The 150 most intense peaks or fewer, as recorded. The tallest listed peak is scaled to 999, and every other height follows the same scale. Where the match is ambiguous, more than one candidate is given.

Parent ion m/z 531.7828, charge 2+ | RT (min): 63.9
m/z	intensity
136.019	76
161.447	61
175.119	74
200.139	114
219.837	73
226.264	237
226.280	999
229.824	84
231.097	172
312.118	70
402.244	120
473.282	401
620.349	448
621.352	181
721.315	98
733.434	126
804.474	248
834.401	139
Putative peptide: EEALFAVQR [confident]
Mods: none | Elemental formula: C47H75N13O15 | Calculated monoisotopic mass: 1061.5506 Da | Mass error: +0.5 ppm | Explained intensity: 49% | Cleavages seen: 6 of 8 | Protein: Chloroplast w6 desaturase (des6, O48663) | Position in protein: 407-415 | Protein's organism: Chlamydomonas reinhardtii | Precursor neutral mass: 1061.551 Da
Peak annotations: 175.12 = y1, 231.10 = a2, 312.12 = b3-H2O, 402.24 = y3, 473.28 = y4, 620.35 = y5, 621.35 = y5 M+1, 733.43 = y6, 804.47 = y7

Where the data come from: The study's record names Synechocystis sp. PCC 6803 and Chlamydomonas reinhardtii. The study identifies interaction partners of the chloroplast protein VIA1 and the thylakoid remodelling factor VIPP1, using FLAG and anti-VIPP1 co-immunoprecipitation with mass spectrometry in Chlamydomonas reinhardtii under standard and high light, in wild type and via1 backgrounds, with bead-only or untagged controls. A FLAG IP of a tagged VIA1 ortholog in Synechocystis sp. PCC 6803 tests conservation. The digestion used trypsin. For these spectra the fragmentation method was HCD.